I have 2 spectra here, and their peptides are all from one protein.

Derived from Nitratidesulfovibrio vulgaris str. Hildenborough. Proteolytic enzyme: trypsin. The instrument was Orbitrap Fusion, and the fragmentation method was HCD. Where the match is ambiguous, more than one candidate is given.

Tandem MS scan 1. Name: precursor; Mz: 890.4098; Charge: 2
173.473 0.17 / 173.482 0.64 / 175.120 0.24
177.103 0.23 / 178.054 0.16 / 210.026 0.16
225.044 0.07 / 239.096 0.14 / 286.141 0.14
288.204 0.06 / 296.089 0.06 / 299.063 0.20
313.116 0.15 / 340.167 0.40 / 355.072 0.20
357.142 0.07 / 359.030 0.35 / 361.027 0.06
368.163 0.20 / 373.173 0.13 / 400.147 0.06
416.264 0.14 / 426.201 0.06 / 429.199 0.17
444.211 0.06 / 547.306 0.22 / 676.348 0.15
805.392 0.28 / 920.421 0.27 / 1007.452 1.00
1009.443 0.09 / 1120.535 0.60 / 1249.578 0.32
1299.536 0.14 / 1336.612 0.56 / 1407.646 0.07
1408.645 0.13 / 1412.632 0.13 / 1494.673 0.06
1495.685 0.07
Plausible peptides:
- GDISASELSDEEMQIR	almost certain
Ion assignments:
173.473 0.17 [n/a] / 173.482 0.64 [n/a] / 175.120 0.24 [y1]
177.103 0.23 [n/a] / 178.054 0.16 [n/a] / 210.026 0.16 [n/a]
225.044 0.07 [n/a] / 239.096 0.14 [n/a] / 286.141 0.14 [b3]
288.204 0.06 [y2] / 296.089 0.06 [n/a] / 299.063 0.20 [n/a]
313.116 0.15 [n/a] / 340.167 0.40 [n/a] / 355.072 0.20 [n/a]
357.142 0.07 [n/a] / 359.030 0.35 [n/a] / 361.027 0.06 [n/a]
368.163 0.20 [n/a] / 373.173 0.13 [b4] / 400.147 0.06 [n/a]
416.264 0.14 [y3] / 426.201 0.06 [b5-18] / 429.199 0.17 [n/a]
444.211 0.06 [b5] / 547.306 0.22 [y4] / 676.348 0.15 [y5]
805.392 0.28 [y6] / 920.421 0.27 [y7] / 1007.452 1.00 [y8]
1009.443 0.09 [n/a] / 1120.535 0.60 [y9] / 1249.578 0.32 [y10]
1299.536 0.14 [n/a] / 1336.612 0.56 [y11] / 1407.646 0.07 [y12]
1408.645 0.13 [n/a] / 1412.632 0.13 [n/a] / 1494.673 0.06 [y13]
1495.685 0.07 [y13 13C]

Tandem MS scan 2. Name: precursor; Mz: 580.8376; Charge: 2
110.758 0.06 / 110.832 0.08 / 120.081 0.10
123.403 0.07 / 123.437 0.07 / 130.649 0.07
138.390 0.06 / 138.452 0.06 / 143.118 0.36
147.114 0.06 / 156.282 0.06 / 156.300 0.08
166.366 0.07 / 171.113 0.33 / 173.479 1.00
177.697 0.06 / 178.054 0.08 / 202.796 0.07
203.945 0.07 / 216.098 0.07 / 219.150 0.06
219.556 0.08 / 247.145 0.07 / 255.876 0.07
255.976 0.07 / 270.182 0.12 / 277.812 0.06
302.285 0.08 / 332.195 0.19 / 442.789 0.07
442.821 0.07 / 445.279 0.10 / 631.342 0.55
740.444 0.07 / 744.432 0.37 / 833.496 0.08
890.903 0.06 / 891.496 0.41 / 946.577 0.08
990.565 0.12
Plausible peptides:
- AVVFLGELGQK	almost certain
Ion assignments:
110.758 0.06 [n/a] / 110.832 0.08 [n/a] / 120.081 0.10 [Imm-F]
123.403 0.07 [n/a] / 123.437 0.07 [n/a] / 130.649 0.07 [n/a]
138.390 0.06 [n/a] / 138.452 0.06 [n/a] / 143.118 0.36 [a2]
147.114 0.06 [y1] / 156.282 0.06 [n/a] / 156.300 0.08 [n/a]
166.366 0.07 [n/a] / 171.113 0.33 [b2] / 173.479 1.00 [n/a]
177.697 0.06 [n/a] / 178.054 0.08 [n/a] / 202.796 0.07 [n/a]
203.945 0.07 [n/a] / 216.098 0.07 [n/a] / 219.150 0.06 [internal VF-28]
219.556 0.08 [n/a] / 247.145 0.07 [internal VF] / 255.876 0.07 [n/a]
255.976 0.07 [n/a] / 270.182 0.12 [b3] / 277.812 0.06 [n/a]
302.285 0.08 [n/a] / 332.195 0.19 [y3] / 442.789 0.07 [n/a]
442.821 0.07 [n/a] / 445.279 0.10 [y4] / 631.342 0.55 [y6]
740.444 0.07 [n/a] / 744.432 0.37 [y7] / 833.496 0.08 [n/a]
890.903 0.06 [n/a] / 891.496 0.41 [y8] / 946.577 0.08 [n/a]
990.565 0.12 [y9]

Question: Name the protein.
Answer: Oxidoreductase, FAD/iron-sulfur cluster-binding domain protein (DVU_3071, Q726N5).

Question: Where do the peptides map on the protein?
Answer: GDISASELSDEEMQIR (552-567), AVVFLGELGQK (568-578).

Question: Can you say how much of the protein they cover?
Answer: They cover 2% of the protein, 27 of its 1187 residues.